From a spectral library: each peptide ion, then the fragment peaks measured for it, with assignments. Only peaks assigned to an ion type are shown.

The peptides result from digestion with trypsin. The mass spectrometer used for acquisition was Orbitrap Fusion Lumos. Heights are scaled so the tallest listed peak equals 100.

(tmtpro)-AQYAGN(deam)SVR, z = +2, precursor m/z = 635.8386
175.118 40 y1
274.187 16 y2
305.214 25 cleaved tag
361.219 100 y3
376.252 18 b1
504.310 25 b2
604.304 12 y6
667.372 26 b3
738.411 21 b4
767.365 15 y7
895.425 16 y8
910.455 38 b6
979.479 10 b7-H2O
997.495 21 b7
Chance of being right: 99%

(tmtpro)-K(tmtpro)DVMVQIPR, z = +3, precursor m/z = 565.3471
255.145 47 y2-NH3
272.171 52 y2
305.215 36 cleaved tag
385.253 14 y3
426.777 49 b2 2+
476.309 37 b3 2+
541.828 81 b4 2+
591.363 45 b5 2+
612.381 15 y5
655.393 100 b6 2+
842.489 92 y7
957.519 29 y8
Chance of being right: 99%